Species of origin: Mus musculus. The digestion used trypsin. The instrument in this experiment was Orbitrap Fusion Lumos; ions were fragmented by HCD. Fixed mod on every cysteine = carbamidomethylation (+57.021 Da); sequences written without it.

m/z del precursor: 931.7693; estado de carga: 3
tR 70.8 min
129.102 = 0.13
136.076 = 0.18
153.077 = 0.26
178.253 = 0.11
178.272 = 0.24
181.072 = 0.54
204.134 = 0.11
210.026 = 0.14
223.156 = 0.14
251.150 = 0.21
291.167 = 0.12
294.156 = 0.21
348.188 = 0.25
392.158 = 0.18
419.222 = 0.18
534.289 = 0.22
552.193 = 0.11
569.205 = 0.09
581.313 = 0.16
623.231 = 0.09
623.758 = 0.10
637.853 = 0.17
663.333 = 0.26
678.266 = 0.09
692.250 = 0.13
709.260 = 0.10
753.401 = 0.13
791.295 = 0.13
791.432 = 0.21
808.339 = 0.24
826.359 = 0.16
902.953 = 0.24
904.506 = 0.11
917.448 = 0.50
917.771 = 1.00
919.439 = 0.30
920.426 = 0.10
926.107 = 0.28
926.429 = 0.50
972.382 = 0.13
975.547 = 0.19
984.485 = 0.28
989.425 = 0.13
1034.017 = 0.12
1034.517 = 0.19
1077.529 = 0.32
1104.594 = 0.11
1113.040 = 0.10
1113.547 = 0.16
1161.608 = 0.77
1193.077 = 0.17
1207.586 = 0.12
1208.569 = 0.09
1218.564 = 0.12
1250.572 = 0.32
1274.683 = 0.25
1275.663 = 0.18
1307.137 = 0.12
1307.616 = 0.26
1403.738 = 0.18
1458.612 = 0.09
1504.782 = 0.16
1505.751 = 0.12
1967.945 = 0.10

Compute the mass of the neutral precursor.
A neutral mass of 2792.286 Da follows from (m/z − 1.00728) × 3.

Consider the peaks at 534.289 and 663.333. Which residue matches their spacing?
With a residue mass of 129.043, glutamate (E) matches the gap of 129.044.

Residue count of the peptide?
Its length is 26 residues.

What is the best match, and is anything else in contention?
* [Carbamyl]-HIDCASVYGNETEIGEALKESVGSGK 0.90

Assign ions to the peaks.
ion	m/z
y1-H2O+	129.102
imm(Y)	136.076
a1+	153.077
b1+	181.072
y2+	204.134
y3+	291.167
b2+	294.156
y4+	348.188
y6+	534.289
b4+	569.205
y12++	581.313
y13++	637.853
y7+	663.333
b6-H2O+	709.260
y8+	791.432
b7-H2O+	808.339
b7+	826.359
y18++	902.953
y9+	904.506
precursor-NH3+++	926.107
y10+	975.547
y19++	984.485
b8+	989.425
y20++	1034.017
y20++ M+1	1034.517
y21++	1077.529
y11+	1104.594
y22++	1113.040
y22++ M+1	1113.547
y12+	1161.608
y23++	1193.077
y24++	1250.572
y13+	1274.683
y25++	1307.137
y14+	1403.738
y15+	1504.782
y19+	1967.945